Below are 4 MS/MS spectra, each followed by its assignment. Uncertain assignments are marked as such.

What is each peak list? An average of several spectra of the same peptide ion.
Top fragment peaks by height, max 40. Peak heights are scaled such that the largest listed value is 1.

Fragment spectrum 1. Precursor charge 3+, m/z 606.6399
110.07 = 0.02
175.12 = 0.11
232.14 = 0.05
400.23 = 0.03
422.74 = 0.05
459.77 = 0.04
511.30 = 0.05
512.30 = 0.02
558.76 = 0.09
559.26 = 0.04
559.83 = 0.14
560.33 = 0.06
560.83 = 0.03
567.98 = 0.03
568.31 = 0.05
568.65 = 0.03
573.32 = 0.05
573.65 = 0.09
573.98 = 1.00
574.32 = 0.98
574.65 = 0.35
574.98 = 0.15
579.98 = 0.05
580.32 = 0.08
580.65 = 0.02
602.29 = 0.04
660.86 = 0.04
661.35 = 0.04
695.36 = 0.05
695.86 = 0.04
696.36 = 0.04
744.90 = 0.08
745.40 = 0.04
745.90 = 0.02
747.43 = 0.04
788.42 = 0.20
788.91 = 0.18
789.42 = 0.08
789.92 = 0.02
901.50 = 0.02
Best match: (itraq4)-AVLK(itraq4)VK(itraq4)S(ph)T(ph)S(ph)GR (0.99)
PTMs: an iTRAQ 4-plex tag on the N-terminus, an iTRAQ 4-plex tag on K4, an iTRAQ 4-plex tag on K6, phosphorylation on S7, phosphorylation on T8 and phosphorylation on S9
Calculated monoisotopic mass: 1816.8980 Da
Marked peaks: 175.12 -> y1 | 232.14 -> y2 | 559.83 -> y7++ | 573.98 -> precursor-H3PO4+++ | 580.32 -> y4 | 661.35 -> b8-H3PO4++ | 695.86 -> y8++ | 744.90 -> b9-H3PO4++

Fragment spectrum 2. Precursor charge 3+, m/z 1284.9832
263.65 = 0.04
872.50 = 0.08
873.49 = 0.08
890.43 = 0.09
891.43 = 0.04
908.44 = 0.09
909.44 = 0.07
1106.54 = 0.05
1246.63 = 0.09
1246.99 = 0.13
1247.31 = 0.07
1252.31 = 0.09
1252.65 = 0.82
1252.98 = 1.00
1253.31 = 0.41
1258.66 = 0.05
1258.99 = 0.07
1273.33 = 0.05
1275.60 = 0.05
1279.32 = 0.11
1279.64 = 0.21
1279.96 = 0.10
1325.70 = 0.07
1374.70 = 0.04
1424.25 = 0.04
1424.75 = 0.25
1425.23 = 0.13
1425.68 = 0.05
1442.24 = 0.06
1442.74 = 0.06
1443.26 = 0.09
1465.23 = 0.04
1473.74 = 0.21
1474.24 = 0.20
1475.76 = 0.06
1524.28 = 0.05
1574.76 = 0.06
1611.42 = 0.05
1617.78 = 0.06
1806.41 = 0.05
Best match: (itraq4)-LK(itraq4)SGM(ox)SPEQSK(itraq4)TK(itraq4)PDS(ph)SIYPLVDSK(itraq4)S(ph)F (0.10); else (itraq4)-LK(itraq4)SGM(ox)SPEQSK(itraq4)TK(itraq4)PDS(ph)SIYPLVDS(ph)K(itraq4)SF (0.10); else (itraq4)-LK(itraq4)SGM(ox)SPEQS(ph)K(itraq4)TK(itraq4)PDSSIYPLVDSK(itraq4)S(ph)F (0.10); else (itraq4)-LK(itraq4)SGM(ox)SPEQS(ph)K(itraq4)TK(itraq4)PDSSIYPLVDS(ph)K(itraq4)SF (0.10)
The doubt is over which residue is modified.
Marked peaks under the best match: 872.50 -> y13-H2O++ | 890.43 -> b6-H2O | 908.44 -> b6 | 1106.54 -> a8 | 1246.99 -> y18-H3PO4++ | 1252.65 -> precursor-H3PO4+++ | 1279.64 -> y9 | 1374.70 -> y10-H2O | 1424.25 -> y21-H3PO4++ | 1424.75 -> y20++ | 1474.24 -> b21++ | 1524.28 -> b22++

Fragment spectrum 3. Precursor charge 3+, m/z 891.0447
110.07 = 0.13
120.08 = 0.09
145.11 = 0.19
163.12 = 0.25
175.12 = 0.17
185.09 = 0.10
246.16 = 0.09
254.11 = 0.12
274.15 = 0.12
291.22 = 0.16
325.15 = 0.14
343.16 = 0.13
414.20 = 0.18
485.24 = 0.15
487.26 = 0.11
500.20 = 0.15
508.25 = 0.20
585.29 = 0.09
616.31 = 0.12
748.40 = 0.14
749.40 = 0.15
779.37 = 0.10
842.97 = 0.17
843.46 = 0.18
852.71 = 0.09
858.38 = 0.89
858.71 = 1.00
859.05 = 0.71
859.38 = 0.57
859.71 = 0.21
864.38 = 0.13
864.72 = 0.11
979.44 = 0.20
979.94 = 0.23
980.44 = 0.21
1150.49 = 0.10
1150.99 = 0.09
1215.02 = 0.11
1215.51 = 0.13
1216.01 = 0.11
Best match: (itraq4)-DEPELHY(ph)AS(ph)LS(ph)FQGPMPPK(itraq4) (0.60)
Marked peaks: 110.07 -> H immonium | 120.08 -> F immonium | 274.15 -> y1-NH3 | 291.22 -> y1 | 485.24 -> y3 | 616.31 -> y4 | 858.71 -> precursor-H3PO4+++ | 979.44 -> b15-H3PO4++

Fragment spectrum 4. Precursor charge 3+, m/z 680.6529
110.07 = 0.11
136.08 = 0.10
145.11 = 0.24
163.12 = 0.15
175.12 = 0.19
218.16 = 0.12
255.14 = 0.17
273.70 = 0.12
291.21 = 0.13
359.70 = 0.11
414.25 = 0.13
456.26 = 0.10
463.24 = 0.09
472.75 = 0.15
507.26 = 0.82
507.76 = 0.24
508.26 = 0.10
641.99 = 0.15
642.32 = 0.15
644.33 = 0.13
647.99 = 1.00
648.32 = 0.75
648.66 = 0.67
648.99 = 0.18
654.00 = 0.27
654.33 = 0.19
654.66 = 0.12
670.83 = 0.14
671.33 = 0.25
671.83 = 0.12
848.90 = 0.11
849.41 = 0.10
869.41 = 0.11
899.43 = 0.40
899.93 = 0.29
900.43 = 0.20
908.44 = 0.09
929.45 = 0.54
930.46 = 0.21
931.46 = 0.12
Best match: (itraq4)-DAK(itraq4)PPTEPT(ph)PS(ph)PQAR (0.75); else (itraq4)-DAK(itraq4)PPT(ph)EPT(ph)PSPQAR (0.10); else (itraq4)-DAK(itraq4)PPT(ph)EPTPS(ph)PQAR (0.05)
The doubt is over which residue is modified.
Marked peaks under the best match: 175.12 -> y1 | 507.26 -> y8++ | 644.33 -> b9-H2O++ | 647.99 -> precursor-H3PO4+++ | 670.83 -> y11++ | 848.90 -> b13-H3PO4++

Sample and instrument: In terms of species, the sample is from Mus musculus. Fragmented using HCD. The fragment scans are low resolution (about ±0.5 m/z).